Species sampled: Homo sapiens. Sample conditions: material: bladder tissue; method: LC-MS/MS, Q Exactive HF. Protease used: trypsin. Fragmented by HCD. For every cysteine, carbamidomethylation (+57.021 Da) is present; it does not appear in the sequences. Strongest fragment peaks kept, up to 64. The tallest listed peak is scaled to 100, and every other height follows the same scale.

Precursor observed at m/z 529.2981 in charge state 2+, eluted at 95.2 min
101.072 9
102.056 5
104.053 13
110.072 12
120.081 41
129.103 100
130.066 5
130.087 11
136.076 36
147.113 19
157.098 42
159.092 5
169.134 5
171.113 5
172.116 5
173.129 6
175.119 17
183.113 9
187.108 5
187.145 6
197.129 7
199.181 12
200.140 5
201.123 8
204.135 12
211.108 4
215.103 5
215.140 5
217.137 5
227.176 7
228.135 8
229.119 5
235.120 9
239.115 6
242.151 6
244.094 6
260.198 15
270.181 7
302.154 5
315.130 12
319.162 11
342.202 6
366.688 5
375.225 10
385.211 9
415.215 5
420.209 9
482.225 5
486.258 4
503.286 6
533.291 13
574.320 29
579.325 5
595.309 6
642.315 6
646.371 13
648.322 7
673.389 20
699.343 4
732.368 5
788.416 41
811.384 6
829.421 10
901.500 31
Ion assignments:
147.11 → y1 +K
260.20 → y2 +L
375.23 → y3 +D
503.29 → y4 +Q
574.32 → y5 +A
673.39 → y6 +V
788.42 → y7 +D
901.50 → y8 +L
157.10 → b1 +[Carbamyl]-I
270.18 → b2 +L
385.21 → b3 +D
130.09 → y1-NH3
486.26 → y4-NH3
129.10 → a1
171.11 → VA internal
187.11 → DV-CO internal
201.12 → LD-CO internal
215.10 → DV internal
229.12 → LD internal
244.09 → QD internal
315.13 → AQD internal
101.07 → immonium Q
Likeliest peptide: [Carbamyl]-ILDVAQDLK (0.99)
Protein: CCR4-NOT transcription complex subunit 1 (CNOT1, A5YKK6) | Location: 560-568 | Organism: Homo sapiens | Neutral mass: 1056.582 Da